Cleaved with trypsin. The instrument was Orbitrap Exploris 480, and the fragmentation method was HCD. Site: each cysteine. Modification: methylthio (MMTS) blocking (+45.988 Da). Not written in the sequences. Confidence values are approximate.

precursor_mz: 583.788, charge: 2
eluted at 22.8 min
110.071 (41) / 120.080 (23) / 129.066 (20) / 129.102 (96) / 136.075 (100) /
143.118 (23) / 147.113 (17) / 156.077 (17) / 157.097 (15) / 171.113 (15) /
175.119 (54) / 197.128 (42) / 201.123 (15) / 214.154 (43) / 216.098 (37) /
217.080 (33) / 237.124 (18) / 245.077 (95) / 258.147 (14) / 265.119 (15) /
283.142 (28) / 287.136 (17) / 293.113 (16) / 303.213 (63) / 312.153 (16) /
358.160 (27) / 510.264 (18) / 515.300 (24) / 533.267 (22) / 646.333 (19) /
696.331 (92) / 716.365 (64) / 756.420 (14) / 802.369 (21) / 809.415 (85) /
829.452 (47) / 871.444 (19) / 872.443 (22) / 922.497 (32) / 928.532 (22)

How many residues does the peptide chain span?
Its length is 9 residues.

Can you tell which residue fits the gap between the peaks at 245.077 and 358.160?
Delta = 113.083; match: leucine or isoleucine (L/I) (residue mass 113.084).

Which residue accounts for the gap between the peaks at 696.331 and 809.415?
The residue matching the gap of 113.084 is leucine or isoleucine (L/I), residue mass 113.084.

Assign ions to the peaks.
136.075,immonium Y
245.077,b2+
696.331,y5+
809.415,y6+
175.119,y1+
217.080,a2+
922.497,y7+
358.160,b3+
533.267,y4+
287.136,y2-NH3+

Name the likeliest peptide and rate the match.
DEILYQTER
Reliability: secure, 99%
Other contenders: none

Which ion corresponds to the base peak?
The ion observed at m/z 136.075 is immonium Y. It represents the immonium ion of tyrosine.

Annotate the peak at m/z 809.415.
Peak at m/z 809.415, assigned y6+: the last 6 residues (LYQTER), charge 1+.

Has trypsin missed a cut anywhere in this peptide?
No missed cleavages.

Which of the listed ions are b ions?
b2 and b3.